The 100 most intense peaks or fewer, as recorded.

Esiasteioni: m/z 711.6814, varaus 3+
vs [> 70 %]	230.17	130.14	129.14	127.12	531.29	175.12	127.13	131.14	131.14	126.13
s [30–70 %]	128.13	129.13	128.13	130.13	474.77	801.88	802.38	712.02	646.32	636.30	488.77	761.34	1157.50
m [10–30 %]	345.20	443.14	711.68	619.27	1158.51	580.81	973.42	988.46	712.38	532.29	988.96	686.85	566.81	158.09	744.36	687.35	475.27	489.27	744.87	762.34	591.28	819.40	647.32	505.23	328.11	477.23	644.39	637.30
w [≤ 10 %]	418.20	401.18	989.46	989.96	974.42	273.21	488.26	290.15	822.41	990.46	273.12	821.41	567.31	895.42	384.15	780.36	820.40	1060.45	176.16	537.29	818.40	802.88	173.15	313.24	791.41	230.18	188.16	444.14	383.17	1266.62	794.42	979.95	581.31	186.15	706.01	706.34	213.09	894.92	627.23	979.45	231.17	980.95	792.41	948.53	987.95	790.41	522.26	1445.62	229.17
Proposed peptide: [+229.1629]-DC[+57.0215]NK[+229.1629]PSPDDDIQDR (near certain, 99%)
Modifications: a TMT 6/10/11-plex tag on the N-terminus, carbamidomethylation on C2 and a TMT 6/10/11-plex tag on K4
Elemental formula: C81[13C]8H143N23[15N]2O33S
Monoisotopic mass: 2132.0210 Da
Mass error: +0.6 ppm
Matched intensity: 81%
Backbone bonds with an ion: 12 of 13
From protein: Ceruloplasmin (Cp, P13635)
Protein positions: 355-368
Taxon: Rattus norvegicus
Stretches of unproven order: P7-D8
Identified fragments: {"175.12": "y1 +R", "290.15": "y2 +D", "418.20": "y3 +Q", "531.29": "y4 +I", "646.32": "y5 +D", "761.34": "y6 +D", "973.42": "y8 +PD", "1060.45": "y9 +S", "1157.50": "y10 +P", "894.92": "y13++ +C[+57.0215]NK[+229.1629]", "345.20": "b1 +[+229.1629]-D", "505.23": "b2 +C[+57.0215]", "619.27": "b3 +N", "488.77": "b4++ +K[+229.1629]", "537.29": "b5++ +P", "580.81": "b6++ +S", "686.85": "b8++ +PD", "744.36": "b9++ +D", "801.88": "b10++ +D", "158.09": "y1-NH3", "273.12": "y2-NH3", "401.18": "y3-NH3", "477.23": "a2", "591.28": "a3", "706.01": "p-NH3+++", "711.68": "p+++", "213.09": "internal-PD", "328.11": "internal-PDD", "443.14": "internal-PDDD", "627.23": "internal-PSPDDD", "230.17": "tag ion", "126.13": "reporter ion", "127.12": "reporter ion", "127.13": "reporter ion", "128.13": "reporter ion", "128.13": "reporter ion", "129.13": "reporter ion", "129.14": "reporter ion", "130.13": "reporter ion", "130.14": "reporter ion", "131.14": "reporter ion", "131.14": "reporter ion", "231.17": "tag ion iso1", "444.14": "internal-PDDD iso1", "489.27": "b4++ iso1", "532.29": "y4 iso1", "581.31": "b6++ iso1", "647.32": "y5 iso1", "687.35": "b8++ iso1", "706.34": "p-NH3+++ iso1", "712.02": "p+++ iso1", "744.87": "b9++ iso1", "762.34": "y6 iso1", "802.38": "b10++ iso1", "802.88": "b10++ iso2", "895.42": "y13++ iso1", "974.42": "y8 iso1", "1158.51": "y10 iso1"}

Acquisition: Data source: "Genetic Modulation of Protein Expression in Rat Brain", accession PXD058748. Organism of origin: Rattus norvegicus. The sample: material: whole brain. Proteins were cut into peptides with trypsin. Recorded with HCD fragmentation (instrument: Orbitrap Fusion).